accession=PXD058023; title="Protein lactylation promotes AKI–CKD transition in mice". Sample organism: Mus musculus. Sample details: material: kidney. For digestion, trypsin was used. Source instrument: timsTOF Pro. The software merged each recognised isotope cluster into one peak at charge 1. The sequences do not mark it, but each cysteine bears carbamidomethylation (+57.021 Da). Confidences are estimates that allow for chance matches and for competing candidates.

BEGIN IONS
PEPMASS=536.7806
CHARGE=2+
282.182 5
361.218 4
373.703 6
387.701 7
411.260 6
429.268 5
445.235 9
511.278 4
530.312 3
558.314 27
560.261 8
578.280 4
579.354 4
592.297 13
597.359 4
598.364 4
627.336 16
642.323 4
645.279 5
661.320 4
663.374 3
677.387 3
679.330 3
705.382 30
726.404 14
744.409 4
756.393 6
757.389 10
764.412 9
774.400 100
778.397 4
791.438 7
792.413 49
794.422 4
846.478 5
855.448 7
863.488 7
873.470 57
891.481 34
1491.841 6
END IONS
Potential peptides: {"LTK[hydroxyisobutyryl]EFSVY": "strong"}
Modifications: hydroxyisobutyrylation on K3
Chemical formula: C51H77N9O16
Matched intensity: 68%
Bond coverage: 5 of 7
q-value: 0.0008
From protein: Aspartate aminotransferase, mitochondrial (Got2, P05202)
Residues: 394-401
Organism: Mus musculus
Precursor neutral mass: 1071.547 Da
Peptide ends: one end was not made by the enzyme
Assigned peaks: 774.400 is b6-H2O | 873.470 is b7-H2O | 792.413 is b6 | 891.481 is b7 | 705.382 is b5 | 558.314 is b4 | 592.297 is internal TK[hydroxyisobutyryl]EF | 387.701 is b6-H2O++ | 863.488 is a7 | 411.260 is b3-H2O | 429.268 is b3 | 578.280 is internal K[hydroxyisobutyryl]EFS | 677.387 is a5